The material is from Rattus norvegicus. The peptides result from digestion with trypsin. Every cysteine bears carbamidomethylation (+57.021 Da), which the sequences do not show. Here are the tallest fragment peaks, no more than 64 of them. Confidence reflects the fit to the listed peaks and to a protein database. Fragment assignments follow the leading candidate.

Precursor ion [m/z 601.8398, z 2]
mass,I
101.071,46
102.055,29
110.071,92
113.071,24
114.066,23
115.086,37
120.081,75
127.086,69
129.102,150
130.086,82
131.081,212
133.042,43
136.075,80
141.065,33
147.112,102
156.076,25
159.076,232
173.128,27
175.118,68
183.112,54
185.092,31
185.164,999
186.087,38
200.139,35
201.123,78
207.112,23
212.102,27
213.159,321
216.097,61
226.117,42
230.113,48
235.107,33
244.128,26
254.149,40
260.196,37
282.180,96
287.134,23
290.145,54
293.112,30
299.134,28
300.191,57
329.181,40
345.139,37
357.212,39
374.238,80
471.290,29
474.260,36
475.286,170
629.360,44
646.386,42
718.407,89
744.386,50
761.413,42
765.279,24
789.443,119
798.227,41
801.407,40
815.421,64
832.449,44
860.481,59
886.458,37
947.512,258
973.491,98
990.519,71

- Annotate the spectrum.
  185.164 a2; 213.159 b2; 159.076 internal SA; 131.081 internal SA-CO; 475.286 y4; 129.102 y1-H2O; 147.112 y1; 973.491 y9-NH3; 282.180 b3-H2O; 130.086 y1-NH3; 374.238 y3; 201.123 internal LS; 990.519 y9; 815.421 y7-NH3; 216.097 internal TN; 300.191 b3; 183.112 internal LS-H2O; 744.386 y6-NH3; 230.113 internal SAA; 832.449 y7; 629.360 y5-NH3; 646.386 y5; 761.413 y6; 329.181 internal TNI; 357.212 y3-NH3; 886.458 y8-NH3; 345.139 internal SAAD; 260.196 y2; 141.065 internal SA-H2O; 173.128 internal LS-CO; 212.102 internal SAA-H2O; 287.134 internal DK[Carbamyl]

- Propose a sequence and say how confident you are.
  1) VLSAADK[Carbamyl]TNIK [probable]

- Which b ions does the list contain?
  b2 and b3.